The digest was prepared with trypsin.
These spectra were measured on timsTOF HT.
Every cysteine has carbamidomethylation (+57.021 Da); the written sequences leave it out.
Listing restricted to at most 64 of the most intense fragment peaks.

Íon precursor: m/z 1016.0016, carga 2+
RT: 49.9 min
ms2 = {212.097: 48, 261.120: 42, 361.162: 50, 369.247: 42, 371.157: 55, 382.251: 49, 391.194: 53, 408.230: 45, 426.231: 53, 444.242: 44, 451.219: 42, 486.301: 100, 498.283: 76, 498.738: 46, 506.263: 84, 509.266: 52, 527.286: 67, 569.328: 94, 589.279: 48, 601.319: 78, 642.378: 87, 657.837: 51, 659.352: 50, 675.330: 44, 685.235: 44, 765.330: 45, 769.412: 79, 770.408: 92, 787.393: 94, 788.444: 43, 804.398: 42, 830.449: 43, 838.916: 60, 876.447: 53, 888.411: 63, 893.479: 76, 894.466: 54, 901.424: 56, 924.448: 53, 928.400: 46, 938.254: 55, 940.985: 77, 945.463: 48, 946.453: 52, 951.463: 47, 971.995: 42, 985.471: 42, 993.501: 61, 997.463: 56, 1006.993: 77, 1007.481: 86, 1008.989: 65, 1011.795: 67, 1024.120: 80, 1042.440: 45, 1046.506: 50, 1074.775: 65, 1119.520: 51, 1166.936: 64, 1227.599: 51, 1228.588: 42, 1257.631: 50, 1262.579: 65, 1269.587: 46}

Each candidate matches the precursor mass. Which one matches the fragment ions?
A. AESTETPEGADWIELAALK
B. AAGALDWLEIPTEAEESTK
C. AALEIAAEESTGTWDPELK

Candidate C, AALEIAAEESTGTWDPELK. The matched b and y ions number 0 for A, 0 for B and 11 for C.

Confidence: very strong, 98%
Explained peaks: 486.301 -> y4; 787.393 -> y6; 569.328 -> b6; 1007.481 -> p-NH3++; 769.412 -> b8; 601.319 -> y5; 1006.993 -> p-H2O++; 498.283 -> b5; 1262.579 -> y11; 888.411 -> y16++; 1046.506 -> y9; 945.463 -> y8; 985.471 -> b10